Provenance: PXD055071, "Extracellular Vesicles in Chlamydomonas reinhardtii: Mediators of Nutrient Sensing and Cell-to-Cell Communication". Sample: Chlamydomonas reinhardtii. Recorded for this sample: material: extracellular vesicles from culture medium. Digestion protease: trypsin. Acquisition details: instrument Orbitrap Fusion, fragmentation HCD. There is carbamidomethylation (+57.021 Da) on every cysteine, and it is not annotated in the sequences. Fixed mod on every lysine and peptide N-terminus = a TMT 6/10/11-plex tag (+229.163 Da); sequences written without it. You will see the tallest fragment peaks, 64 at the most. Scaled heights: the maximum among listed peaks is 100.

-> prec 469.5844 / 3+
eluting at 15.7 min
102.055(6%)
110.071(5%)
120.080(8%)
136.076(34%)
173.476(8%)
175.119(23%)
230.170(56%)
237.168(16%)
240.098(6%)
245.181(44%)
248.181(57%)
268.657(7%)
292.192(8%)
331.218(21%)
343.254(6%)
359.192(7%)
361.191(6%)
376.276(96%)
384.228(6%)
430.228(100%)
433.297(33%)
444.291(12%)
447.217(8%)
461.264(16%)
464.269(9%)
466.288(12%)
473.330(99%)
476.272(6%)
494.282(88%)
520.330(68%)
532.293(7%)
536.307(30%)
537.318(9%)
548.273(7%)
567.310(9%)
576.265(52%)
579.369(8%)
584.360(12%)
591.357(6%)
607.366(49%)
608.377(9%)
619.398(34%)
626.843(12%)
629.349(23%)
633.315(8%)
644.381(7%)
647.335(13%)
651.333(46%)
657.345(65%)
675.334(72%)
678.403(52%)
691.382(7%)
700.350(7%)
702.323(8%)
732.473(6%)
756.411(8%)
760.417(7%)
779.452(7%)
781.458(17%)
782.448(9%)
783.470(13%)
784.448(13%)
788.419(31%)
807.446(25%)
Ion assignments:
136.076: immonium Y
230.170: tag ion
268.657: y2++
331.218: b1
376.276: y1
466.288: a2
476.272: b2-H2O
494.282: b2
536.307: y2
629.349: a3
651.333: y3
657.345: b3
756.411: b4
Best match: TYYVDCK
Est. probability: 99%
Alternatives: nothing close
Elemental formula: C58[13C]8H101N11[15N]2O18S | Calculated monoisotopic mass: 1405.7317 Da | Mass error: -0.3 ppm | Share of listed intensity explained: 32% | Cleavages seen: 6 of 6 | Source protein: Fungal lipase-type domain-containing protein (CHLRE_09g399400v5, A0A2K3DCY5) | Neutral mass: 1405.731 Da